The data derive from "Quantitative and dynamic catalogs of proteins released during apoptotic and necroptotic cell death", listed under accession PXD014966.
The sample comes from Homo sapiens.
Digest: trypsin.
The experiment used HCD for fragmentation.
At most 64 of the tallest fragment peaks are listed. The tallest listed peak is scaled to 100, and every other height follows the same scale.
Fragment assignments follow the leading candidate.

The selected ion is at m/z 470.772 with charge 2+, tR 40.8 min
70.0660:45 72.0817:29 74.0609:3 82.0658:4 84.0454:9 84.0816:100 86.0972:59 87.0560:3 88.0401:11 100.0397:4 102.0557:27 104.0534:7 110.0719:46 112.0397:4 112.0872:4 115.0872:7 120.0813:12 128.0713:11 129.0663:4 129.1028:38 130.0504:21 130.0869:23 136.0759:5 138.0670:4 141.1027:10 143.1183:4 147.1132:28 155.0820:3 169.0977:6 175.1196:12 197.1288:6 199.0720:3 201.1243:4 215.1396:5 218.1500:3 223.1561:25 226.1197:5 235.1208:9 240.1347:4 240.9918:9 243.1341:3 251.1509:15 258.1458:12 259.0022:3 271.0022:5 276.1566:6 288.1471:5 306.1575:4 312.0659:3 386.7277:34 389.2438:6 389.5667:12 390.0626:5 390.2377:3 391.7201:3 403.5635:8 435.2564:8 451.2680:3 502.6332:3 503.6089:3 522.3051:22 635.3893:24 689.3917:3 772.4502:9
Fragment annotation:
P immonium: 70.0660
L/I immonium: 86.0972
H immonium: 110.0719
R-NH3 immonium: 112.0872
Y immonium: 136.0759
a2: 141.1027
b2: 169.0977
y1: 175.1196
b3-H2O: 288.1471
b3: 306.1575
y6++: 386.7277
y7++: 435.2564
y3: 451.2680
y4: 522.3051
y5: 635.3893
y6: 772.4502
Possible identities:
- APHLAYLR | 99%
PTMs: none | Elemental formula: C44H69N13O10 | Theoretical neutral mass: 939.5290 Da | Taxon: Homo sapiens